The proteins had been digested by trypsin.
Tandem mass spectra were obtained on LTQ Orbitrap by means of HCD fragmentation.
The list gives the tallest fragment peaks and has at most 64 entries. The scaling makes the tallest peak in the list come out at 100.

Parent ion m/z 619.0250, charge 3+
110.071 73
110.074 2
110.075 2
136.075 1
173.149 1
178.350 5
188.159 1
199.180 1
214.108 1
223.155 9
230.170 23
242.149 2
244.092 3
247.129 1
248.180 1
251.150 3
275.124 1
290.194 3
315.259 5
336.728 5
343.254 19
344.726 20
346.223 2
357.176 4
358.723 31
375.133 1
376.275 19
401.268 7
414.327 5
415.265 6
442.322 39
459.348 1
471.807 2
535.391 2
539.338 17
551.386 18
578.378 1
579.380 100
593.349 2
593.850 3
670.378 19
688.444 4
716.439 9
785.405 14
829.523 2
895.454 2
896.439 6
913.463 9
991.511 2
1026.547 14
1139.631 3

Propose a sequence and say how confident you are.
(tmt)-LVHHILQDMYK(tmt), 99%

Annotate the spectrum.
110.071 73 immonium H
110.074 2 ?
110.075 2 ?
136.075 1 immonium Y
173.149 1 ?
178.350 5 ?
188.159 1 ?
199.180 1 ?
214.108 1 ?
223.155 9 internal-HI-CO
230.170 23 cleaved tag
242.149 2 internal-LQ
244.092 3 internal-QD
247.129 1 internal-HH-CO
248.180 1 ?
251.150 3 internal-HI
275.124 1 internal-HH
290.194 3 b(3) 2+
315.259 5 a(1)
336.728 5 ?
343.254 19 b(1)
344.726 20 ?
346.223 2 ?
357.176 4 internal-LQD
358.723 31 b(4) 2+
375.133 1 internal-QDM
376.275 19 y(1)
401.268 7 ?
414.327 5 a(2)
415.265 6 b(5) 2+
442.322 39 b(2)
459.348 1 ?
471.807 2 b(6) 2+
535.391 2 ?
539.338 17 y(2)
551.386 18 a(3)
578.378 1 ?
579.380 100 b(3)
593.349 2 b(8) 2+
593.850 3 ?
670.378 19 y(3)
688.444 4 a(4)
716.439 9 b(4)
785.405 14 y(4)
829.523 2 b(5)
895.454 2 y(5)-H2O
896.439 6 y(5)-NH3
913.463 9 y(5)
991.511 2 ?
1026.547 14 y(6)
1139.631 3 y(7)

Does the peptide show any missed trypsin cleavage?
No site was missed.

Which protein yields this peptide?
THUMP domain-containing protein 1 (THUMPD1, Q9NXG2, Homo sapiens), residues 140 to 150 (not unique: other genes encoding it, 1).

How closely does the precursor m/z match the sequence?
From the calculated m/z, 619.0270, an error of -3.2 ppm follows.